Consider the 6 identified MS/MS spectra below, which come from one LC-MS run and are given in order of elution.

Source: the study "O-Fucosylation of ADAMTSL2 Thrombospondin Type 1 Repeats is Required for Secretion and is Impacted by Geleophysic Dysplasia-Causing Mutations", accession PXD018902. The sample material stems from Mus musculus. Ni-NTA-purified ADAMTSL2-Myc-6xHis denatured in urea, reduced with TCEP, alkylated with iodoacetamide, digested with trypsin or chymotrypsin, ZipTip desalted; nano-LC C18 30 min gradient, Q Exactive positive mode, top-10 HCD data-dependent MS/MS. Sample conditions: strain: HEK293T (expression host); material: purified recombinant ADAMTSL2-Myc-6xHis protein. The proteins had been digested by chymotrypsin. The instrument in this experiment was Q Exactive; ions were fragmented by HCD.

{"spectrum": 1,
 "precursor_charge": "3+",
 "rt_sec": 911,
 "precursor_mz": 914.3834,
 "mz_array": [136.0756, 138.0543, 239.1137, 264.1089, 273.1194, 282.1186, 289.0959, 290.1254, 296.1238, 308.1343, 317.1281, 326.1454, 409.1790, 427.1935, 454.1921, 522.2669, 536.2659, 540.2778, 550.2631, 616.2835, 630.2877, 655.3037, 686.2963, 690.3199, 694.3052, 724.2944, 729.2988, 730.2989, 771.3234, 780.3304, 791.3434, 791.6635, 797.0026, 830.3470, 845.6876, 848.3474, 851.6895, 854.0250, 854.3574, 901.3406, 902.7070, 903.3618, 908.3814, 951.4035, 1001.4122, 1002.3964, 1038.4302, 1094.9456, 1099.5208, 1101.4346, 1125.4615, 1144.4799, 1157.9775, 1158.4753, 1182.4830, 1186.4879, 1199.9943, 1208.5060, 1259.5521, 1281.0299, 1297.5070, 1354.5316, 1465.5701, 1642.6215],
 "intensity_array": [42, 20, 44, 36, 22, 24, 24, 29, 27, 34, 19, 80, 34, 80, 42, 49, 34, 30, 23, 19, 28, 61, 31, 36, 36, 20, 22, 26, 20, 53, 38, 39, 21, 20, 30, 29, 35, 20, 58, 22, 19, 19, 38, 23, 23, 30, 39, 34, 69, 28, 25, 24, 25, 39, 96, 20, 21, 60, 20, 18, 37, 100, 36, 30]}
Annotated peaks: 296.1238 -> y2; 454.1921 -> y4; 690.3199 -> y6; 951.4035 -> y8; 1038.4302 -> y9; 1125.4615 -> y10; 1182.4830 -> y11; 1297.5070 -> y12; 1354.5316 -> y13; 1642.6215 -> y15; 1101.4346 -> y20^2; 1157.9775 -> y21^2; 1208.5060 -> y22^2; 851.6895 -> y23^3; 326.1454 -> b3; 427.1935 -> b4; 540.2778 -> b5; 655.3037 -> b6; 1099.5208 -> b10; 550.2631 -> b10^2; 1259.5521 -> b11; 694.3052 -> b12^2; 780.3304 -> b14^2; 1094.9456 -> b20^2; 1144.4799 -> b21^2; 1465.5701 -> y14-NH3; 1199.9943 -> y22-NH3^2; 308.1343 -> b3-H2O; 409.1790 -> b4-H2O; 522.2669 -> b5-H2O; 771.3234 -> b14-H2O^2; 1186.4879 -> b22-NH3^2; 908.3814 -> parent-H2O^3; 239.1137 -> int TH; 273.1194 -> int TGN; 289.0959 -> int C[+57.0215]Q; 317.1281 -> int C[+57.0215]GV; 136.0756 -> imm(Y); 1158.4753 -> y21^2 13C
Rank 1: STHTLDKC[+57.0215]GVC[+57.0215]QGDGSSC[+57.0215]THVTGNY, very high, 99%
Modifications: carbamidomethylation on C8, carbamidomethylation on C11 and carbamidomethylation on C18 | Intensity explained: 70% | Cleavages seen: 17 of 24

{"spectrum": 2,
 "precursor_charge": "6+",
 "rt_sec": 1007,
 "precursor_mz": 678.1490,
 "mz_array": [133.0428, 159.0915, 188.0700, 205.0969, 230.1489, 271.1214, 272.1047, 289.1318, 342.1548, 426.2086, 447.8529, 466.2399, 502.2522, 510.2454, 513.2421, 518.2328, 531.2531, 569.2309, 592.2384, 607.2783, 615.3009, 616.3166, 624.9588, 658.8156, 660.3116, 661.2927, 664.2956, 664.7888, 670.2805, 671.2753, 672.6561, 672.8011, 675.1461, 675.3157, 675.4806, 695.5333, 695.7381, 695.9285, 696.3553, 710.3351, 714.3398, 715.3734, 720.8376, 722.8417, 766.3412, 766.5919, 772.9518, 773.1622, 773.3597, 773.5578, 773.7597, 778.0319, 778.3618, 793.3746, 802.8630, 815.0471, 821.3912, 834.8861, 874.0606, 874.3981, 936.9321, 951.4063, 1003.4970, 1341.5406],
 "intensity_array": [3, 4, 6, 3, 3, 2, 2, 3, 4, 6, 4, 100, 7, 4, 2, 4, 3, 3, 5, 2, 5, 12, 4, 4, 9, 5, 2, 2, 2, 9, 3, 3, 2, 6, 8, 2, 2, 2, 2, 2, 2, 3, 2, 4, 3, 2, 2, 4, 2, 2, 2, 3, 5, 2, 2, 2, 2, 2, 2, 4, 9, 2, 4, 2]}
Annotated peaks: 205.0969 -> y1; 342.1548 -> y2; 510.2454 -> y4; 670.2805 -> y5; 1341.5406 -> y11; 671.2753 -> y11^2; 447.8529 -> y11^3; 936.9321 -> y16^2; 624.9588 -> y16^3; 778.0319 -> y20^3; 874.0606 -> y22^3; 289.1318 -> b2; 592.2384 -> b5; 1003.4970 -> b9; 502.2522 -> b9^2; 615.3009 -> b11^2; 658.8156 -> b12^2; 722.8417 -> b13^2; 802.8630 -> b14^2; 271.1214 -> b2-H2O; 272.1047 -> b2-NH3; 133.0428 -> a1; 675.1461 -> parent-H2O^6; 675.3157 -> parent-NH3^6; 159.0915 -> imm(W); 675.4806 -> parent-NH3^6 13C; 778.3618 -> y20^3 13C; 874.3981 -> y22^3 13C
Rank 1: C[+57.0215]KTSDGRVVPESQC[+57.0215]QTETKPLAIHPC[+57.0215]GDKNC[+57.0215]PAHW, high, 90%
Modifications: carbamidomethylation on C1, carbamidomethylation on C14, carbamidomethylation on C26 and carbamidomethylation on C31 | Intensity explained: 36% | Cleavages seen: 14 of 34

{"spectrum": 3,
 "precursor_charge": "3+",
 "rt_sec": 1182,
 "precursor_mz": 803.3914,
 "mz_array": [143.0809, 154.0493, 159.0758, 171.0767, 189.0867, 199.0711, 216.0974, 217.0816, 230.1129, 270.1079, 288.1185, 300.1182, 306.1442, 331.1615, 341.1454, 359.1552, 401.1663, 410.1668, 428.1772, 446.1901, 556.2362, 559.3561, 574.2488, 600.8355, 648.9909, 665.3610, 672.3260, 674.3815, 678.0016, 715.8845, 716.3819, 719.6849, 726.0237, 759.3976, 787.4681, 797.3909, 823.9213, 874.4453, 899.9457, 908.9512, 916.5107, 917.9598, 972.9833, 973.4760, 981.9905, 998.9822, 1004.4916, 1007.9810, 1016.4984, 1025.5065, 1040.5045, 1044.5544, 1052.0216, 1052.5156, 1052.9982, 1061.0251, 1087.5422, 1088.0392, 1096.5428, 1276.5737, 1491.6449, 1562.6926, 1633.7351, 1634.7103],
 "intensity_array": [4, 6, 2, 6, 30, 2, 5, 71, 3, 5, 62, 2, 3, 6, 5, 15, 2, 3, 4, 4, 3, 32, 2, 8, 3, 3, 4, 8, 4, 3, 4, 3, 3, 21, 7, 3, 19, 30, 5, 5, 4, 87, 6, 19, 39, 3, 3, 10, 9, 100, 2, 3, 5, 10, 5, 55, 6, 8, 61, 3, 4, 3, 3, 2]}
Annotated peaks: 559.3561 -> y5; 674.3815 -> y6; 787.4681 -> y7; 916.5107 -> y8; 600.8355 -> y10^2; 665.3610 -> y11^2; 715.8845 -> y12^2; 759.3976 -> y13^2; 823.9213 -> y14^2; 874.4453 -> y15^2; 917.9598 -> y16^2; 981.9905 -> y17^2; 1025.5065 -> y18^2; 1061.0251 -> y19^2; 1096.5428 -> y20^2; 217.0816 -> b2; 288.1185 -> b3; 359.1552 -> b4; 446.1901 -> b5; 574.2488 -> b6; 908.9512 -> y16-H2O^2; 972.9833 -> y17-H2O^2; 973.4760 -> y17-NH3^2; 1016.4984 -> y18-H2O^2; 1052.0216 -> y19-H2O^2; 1052.5156 -> y19-NH3^2; 1087.5422 -> y20-H2O^2; 1088.0392 -> y20-NH3^2; 199.0711 -> b2-H2O; 270.1079 -> b3-H2O; 341.1454 -> b4-H2O; 428.1772 -> b5-H2O; 556.2362 -> b6-H2O; 189.0867 -> a2; 331.1615 -> a4; 797.3909 -> parent-H2O^3; 143.0809 -> int AA; 159.0758 -> int AS; 216.0974 -> int SQ; 230.1129 -> int AAS; 716.3819 -> y12^2 13C
Rank 1: SEAASQSTESTERQELDSARLL, very high, 99%
Modifications: none | Intensity explained: 90% | Cleavages seen: 15 of 21

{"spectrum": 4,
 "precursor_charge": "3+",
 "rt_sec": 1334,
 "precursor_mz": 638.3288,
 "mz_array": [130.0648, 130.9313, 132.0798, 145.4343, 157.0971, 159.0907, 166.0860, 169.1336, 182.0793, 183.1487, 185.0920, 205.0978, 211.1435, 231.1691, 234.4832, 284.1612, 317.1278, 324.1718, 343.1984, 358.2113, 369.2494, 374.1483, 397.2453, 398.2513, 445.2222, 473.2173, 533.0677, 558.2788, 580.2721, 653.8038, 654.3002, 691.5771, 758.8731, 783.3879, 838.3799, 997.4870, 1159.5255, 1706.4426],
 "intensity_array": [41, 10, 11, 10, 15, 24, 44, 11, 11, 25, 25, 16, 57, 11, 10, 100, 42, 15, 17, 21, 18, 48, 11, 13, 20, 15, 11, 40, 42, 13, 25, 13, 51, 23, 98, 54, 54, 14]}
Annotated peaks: 182.0793 -> y1; 838.3799 -> y9; 1159.5255 -> y12; 580.2721 -> y12^2; 653.8038 -> y13^2; 758.8731 -> y15^2; 185.0920 -> b2; 284.1612 -> b3; 397.2453 -> b4; 157.0971 -> a2; 369.2494 -> a4; 358.2113 -> int PLF
Rank 1: SPVLPLFPSHPPGGPHGGY, high, 90%
Modifications: none | Intensity explained: 43% | Cleavages seen: 7 of 18

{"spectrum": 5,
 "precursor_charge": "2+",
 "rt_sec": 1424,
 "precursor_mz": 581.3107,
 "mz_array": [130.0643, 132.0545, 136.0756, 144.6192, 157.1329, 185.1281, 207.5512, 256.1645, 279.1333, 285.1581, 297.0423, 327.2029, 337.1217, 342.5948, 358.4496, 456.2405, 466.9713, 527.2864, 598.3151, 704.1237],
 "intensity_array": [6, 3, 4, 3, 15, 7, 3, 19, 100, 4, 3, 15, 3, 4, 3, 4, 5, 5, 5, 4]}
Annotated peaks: 279.1333 -> y2; 185.1281 -> b2; 256.1645 -> b3; 327.2029 -> b4; 157.1329 -> a2; 136.0756 -> imm(Y)
Rank 1: AIAALAEAATPY, high, 90%
Modifications: none | Intensity explained: 74% | Cleavages seen: 4 of 11

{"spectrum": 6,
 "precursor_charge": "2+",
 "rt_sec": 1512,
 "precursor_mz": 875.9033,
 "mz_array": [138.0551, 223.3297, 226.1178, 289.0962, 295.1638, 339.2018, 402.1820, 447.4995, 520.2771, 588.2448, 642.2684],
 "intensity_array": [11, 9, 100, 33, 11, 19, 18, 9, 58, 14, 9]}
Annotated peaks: 295.1638 -> y2; 520.2771 -> y4; 289.0962 -> b2; 402.1820 -> b3; 588.2448 -> b5; 226.1178 -> int PQ; 339.2018 -> int PQL
Rank 1: C[+57.0215]QIADLANEDTPQLY, high, 90%
Modifications: carbamidomethylation on C1 | Intensity explained: 87% | Cleavages seen: 5 of 14